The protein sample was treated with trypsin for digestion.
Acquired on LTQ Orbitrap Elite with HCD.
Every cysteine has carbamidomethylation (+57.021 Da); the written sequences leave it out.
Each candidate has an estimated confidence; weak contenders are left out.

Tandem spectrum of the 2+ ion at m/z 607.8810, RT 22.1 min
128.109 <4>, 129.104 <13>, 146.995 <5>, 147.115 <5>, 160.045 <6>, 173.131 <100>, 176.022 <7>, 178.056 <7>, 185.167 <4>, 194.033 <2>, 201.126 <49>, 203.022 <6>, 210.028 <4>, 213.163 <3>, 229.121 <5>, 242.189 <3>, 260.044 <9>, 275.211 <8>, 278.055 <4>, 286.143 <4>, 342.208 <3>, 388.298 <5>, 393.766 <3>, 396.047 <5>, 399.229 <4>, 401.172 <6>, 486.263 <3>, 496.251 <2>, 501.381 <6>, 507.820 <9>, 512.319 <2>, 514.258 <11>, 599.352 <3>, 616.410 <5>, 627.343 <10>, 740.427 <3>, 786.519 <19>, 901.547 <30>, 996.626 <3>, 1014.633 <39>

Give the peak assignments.
a2 at 173.131, b2 at 201.126, y9 at 1014.633, y8 at 901.547, y7 at 786.519, y1-H2O at 129.104, y9 2+ at 507.820, y2 at 275.211, y4 at 501.381, int DGLD at 401.172, y5 at 616.410, int ID at 229.121, y3 at 388.298, y1 at 147.115, int IDG at 286.143, int VI-CO at 185.167, int IDGL at 399.229, int LK at 242.189, b5 at 486.263, y9-H2O at 996.626, int VI at 213.163, b6 at 599.352, y7 2+ at 393.766, int LDL at 342.208

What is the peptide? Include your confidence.
1. TVIDGLDLLKK	90%

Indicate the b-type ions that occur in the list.
b2, b5 and b6.

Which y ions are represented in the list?
y1, y2, y3, y4, y5, y7, y8 and y9.